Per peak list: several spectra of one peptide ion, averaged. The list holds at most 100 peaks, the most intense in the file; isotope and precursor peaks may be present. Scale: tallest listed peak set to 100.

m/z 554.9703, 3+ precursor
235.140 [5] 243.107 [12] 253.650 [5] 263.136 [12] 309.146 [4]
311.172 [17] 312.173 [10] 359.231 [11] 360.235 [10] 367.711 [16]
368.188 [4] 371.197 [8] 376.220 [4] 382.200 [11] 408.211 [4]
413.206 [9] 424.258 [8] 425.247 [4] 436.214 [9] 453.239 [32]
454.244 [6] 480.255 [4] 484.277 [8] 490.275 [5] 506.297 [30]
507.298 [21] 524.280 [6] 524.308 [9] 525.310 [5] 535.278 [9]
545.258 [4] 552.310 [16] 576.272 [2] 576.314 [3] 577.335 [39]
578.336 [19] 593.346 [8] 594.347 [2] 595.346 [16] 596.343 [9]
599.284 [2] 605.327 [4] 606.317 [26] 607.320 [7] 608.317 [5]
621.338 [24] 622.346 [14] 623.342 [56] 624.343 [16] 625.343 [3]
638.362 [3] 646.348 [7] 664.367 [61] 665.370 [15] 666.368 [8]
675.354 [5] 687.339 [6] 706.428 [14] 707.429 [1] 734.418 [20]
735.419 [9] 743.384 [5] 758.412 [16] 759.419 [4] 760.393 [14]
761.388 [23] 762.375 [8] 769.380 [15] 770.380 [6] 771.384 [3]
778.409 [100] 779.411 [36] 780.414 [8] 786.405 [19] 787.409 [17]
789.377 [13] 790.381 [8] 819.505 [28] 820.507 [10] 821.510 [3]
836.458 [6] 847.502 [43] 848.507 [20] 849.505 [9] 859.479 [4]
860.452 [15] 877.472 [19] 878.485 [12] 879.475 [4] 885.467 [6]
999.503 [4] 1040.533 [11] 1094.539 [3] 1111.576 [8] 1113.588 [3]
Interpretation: PLGNAVAYVNSAFLAR 99%
Molecular formula: C76H119N21O21 | Explained intensity: 68% | Cleavages seen: 10 of 15
Explained peaks: 235.140 -> internal YV-CO, 243.107 -> internal GNA, 253.650 -> y(4)++, 263.136 -> internal YV, 359.231 -> y(3)+, 382.200 -> b(4)+, 425.247 -> a(5)+, 436.214 -> b(5)-NH3+, 453.239 -> b(5)+, 454.244 -> b(5)+ isotope, 506.297 -> y(4)+, 507.298 -> y(4)+ isotope, 524.308 -> a(6)+, 525.310 -> a(6)+ isotope, 535.278 -> b(6)-NH3+, 552.310 -> b(6)+, 577.335 -> y(5)+, 578.336 -> y(5)+ isotope, 595.346 -> a(7)+, 596.343 -> a(7)+ isotope, 605.327 -> b(7)-H2O+, 606.317 -> b(7)-NH3+, 607.320 -> b(7)-NH3+ isotope, 608.317 -> b(7)-NH3+ 2nd isotope, 623.342 -> b(7)+, 624.343 -> b(7)+ isotope, 625.343 -> b(7)+ 2nd isotope, 646.348 -> y(6)-H2O+, 664.367 -> y(6)+, 665.370 -> y(6)+ isotope, 666.368 -> y(6)+ 2nd isotope, 758.412 -> a(8)+, 759.419 -> a(8)+ isotope, 760.393 -> y(7)-H2O+, 761.388 -> y(7)-NH3+, 769.380 -> b(8)-NH3+, 770.380 -> b(8)-NH3+ isotope, 771.384 -> b(8)-NH3+ 2nd isotope, 778.409 -> y(7)+, 779.411 -> y(7)+ isotope, 780.414 -> y(7)+ 2nd isotope, 786.405 -> b(8)+, 787.409 -> b(8)+ isotope, 859.479 -> y(8)-H2O+, 860.452 -> y(8)-NH3+, 877.472 -> y(8)+, 878.485 -> y(8)+ isotope, 879.475 -> y(8)+ 2nd isotope, 885.467 -> b(9)+, 999.503 -> b(10)+, 1040.533 -> y(9)+, 1094.539 -> y(10)-NH3+, 1111.576 -> y(10)+

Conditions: The sample comes from Zea mays. Fragmentation | CID.